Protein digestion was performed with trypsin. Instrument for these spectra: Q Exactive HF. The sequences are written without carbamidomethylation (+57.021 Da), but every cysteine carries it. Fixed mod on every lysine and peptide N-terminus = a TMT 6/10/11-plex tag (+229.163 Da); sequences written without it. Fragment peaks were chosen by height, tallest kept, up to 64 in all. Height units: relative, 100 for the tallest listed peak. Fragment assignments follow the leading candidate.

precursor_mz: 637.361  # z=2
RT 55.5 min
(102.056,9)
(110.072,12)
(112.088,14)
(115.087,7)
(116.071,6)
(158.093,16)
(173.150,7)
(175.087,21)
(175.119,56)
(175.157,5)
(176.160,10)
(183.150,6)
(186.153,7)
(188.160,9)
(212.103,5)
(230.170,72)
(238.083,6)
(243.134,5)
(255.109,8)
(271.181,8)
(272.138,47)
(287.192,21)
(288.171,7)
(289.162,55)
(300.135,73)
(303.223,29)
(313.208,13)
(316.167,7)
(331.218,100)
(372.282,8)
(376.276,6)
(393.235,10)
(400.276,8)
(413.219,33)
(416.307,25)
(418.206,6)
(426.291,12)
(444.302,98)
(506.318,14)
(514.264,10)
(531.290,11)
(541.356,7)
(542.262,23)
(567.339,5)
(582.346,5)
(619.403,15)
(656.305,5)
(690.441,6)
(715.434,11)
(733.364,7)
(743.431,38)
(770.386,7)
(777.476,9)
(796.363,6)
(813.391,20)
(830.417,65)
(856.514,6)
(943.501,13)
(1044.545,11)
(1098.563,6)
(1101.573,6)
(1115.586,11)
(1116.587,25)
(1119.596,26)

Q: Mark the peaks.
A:
175.119 → y1+ +R
289.162 → y2+ +N
418.206 → y3+ +E
531.290 → y4+ +L
733.364 → y5+ +W[Oxidation]
830.417 → y6+ +P
943.501 → y7+ +I
331.218 → b1+ +T
444.302 → b2+ +I
541.356 → b3+ +P
743.431 → b4+ +W[Oxidation]
856.514 → b5+ +L
158.093 → y1-NH3+
272.138 → y2-NH3+
514.264 → y4-NH3+
813.391 → y6-NH3+
426.291 → b2-H2O+
303.223 → a1+
416.307 → a2+
715.434 → a4+
243.134 → int(LE)
288.171 → int(W[Oxidation]L-CO)
300.135 → int(PW[Oxidation])
316.167 → int(W[Oxidation]L)
413.219 → int(IPW[Oxidation])
542.262 → int(PW[Oxidation]LE)
656.305 → int(PW[Oxidation]LEN)
102.056 → imm. E
112.088 → imm. R-NH3
230.170 → tag ion

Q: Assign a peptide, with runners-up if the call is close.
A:
1) TIPW[Oxidation]LENR (90%)

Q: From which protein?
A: Alpha-actinin-1 (Actn1, Q7TPR4), residues 293 to 300; it is shared, with other genes numbering 1.

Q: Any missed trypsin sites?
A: No.

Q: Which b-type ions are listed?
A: b1, b2, b3, b4 and b5.